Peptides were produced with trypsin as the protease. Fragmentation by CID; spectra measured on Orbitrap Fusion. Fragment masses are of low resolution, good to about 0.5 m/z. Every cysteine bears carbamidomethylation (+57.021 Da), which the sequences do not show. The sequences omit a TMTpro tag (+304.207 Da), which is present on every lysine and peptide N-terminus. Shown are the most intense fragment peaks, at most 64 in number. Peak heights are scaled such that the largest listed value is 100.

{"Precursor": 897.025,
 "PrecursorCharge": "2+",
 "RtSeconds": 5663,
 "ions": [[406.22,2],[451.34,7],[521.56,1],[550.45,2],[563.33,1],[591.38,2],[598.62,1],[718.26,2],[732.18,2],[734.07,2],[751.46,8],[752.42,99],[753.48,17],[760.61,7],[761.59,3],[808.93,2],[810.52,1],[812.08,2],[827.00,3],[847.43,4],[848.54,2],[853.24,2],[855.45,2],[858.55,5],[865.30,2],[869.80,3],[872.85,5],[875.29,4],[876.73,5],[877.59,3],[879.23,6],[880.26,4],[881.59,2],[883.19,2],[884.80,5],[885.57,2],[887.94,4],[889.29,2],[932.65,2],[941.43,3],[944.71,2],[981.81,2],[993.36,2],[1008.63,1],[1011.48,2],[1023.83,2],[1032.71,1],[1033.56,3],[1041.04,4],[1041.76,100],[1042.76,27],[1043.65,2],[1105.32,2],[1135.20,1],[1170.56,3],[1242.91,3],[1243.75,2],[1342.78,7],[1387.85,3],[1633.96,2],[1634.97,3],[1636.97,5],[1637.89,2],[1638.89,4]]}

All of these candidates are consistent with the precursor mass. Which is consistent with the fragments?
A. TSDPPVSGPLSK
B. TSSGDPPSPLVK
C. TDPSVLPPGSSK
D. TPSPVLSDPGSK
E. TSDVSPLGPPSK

Chosen: B (TSSGDPPSPLVK). Per candidate, the matched b and y ions number 4 for A, 13 for B, 6 for C, 4 for D and 5 for E.

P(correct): 0.99
Peak identities: 451.34 is y1; 550.45 is y2; 752.42 is b5; 753.48 is b5+i; 760.61 is y4; 761.59 is y4+i; 944.71 is y6; 1023.83 is y7-H2O; 1033.56 is b8; 1041.76 is y7; 1042.76 is y7+i; 1342.78 is b11; 1387.85 is y11